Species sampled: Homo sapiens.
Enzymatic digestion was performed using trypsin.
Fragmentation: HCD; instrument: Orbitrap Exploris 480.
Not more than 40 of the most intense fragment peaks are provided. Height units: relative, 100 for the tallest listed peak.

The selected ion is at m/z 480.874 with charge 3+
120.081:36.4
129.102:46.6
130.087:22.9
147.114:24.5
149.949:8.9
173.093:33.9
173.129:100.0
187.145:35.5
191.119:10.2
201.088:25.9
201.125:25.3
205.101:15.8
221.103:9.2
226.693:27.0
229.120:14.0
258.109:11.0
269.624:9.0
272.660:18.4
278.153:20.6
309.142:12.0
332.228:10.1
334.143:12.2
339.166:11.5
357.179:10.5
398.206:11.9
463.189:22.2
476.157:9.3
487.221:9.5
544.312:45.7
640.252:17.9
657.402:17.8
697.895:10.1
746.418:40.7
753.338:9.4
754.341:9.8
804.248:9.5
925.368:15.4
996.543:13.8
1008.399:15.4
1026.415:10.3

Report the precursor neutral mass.
The expression (m/z − 1.00728) × 3 evaluates to 1439.600 Da.

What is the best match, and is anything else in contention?
1. HRDEEEETHMK 90%

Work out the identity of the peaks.
129.102 (y1-H2O), 130.087 (y1-NH3), 147.114 (y1), 205.101 (b3++), 269.624 (b4++), 278.153 (y2), 334.143 (b5++), 463.189 (b7++), 925.368 (b7), 1008.399 (b8-H2O), 1026.415 (b8)

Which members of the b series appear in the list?
b3, b4, b5, b7 and b8.

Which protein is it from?
Drebrin (DBN1, Q16643), residues 260 to 270.